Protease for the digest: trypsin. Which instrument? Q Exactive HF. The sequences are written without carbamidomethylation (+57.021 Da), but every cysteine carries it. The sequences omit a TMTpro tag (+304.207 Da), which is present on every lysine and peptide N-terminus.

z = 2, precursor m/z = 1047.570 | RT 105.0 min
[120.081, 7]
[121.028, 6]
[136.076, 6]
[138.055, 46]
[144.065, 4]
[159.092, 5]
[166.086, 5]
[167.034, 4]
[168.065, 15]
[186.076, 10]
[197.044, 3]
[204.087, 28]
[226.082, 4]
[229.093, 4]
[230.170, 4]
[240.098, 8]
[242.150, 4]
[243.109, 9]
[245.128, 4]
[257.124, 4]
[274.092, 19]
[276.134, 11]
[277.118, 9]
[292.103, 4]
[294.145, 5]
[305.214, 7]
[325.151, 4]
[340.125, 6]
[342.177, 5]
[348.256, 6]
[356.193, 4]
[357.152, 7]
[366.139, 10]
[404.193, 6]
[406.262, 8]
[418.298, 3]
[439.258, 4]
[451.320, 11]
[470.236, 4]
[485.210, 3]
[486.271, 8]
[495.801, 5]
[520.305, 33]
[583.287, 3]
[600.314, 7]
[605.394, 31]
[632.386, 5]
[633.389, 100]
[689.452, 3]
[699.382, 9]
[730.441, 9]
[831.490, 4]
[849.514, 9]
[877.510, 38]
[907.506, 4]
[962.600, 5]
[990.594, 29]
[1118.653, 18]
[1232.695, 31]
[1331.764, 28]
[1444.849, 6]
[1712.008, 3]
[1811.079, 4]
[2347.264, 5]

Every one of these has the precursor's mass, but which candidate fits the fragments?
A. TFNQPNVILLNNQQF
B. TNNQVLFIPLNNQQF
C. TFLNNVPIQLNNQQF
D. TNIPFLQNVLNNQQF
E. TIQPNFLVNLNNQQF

Candidate D: TNIPFLQNVLNNQQF.

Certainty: firm
Ion assignments: 120.081 imm(F), 166.086 y1, 229.093 int NN, 242.150 int LQ, 243.109 int QN, 245.128 int PF, 257.124 int QQ, 276.134 y2-H2O, 277.118 y2-NH3, 294.145 y2, 305.214 intact tag, 342.177 int QNV, 356.193 int LQN, 357.152 int NNQ, 404.193 y3-H2O, 406.262 b1, 470.236 int LNNQ, 485.210 int NNQQ, 486.271 int PFLQ, 520.305 b2, 600.314 int PFLQN, 605.394 a3, 633.389 b3, 699.382 int PFLQNV, 730.441 b4, 849.514 a5, 877.510 b5, 962.600 a6, 990.594 b6, 1118.653 b7, 1232.695 b8, 1331.764 b9, 1444.849 b10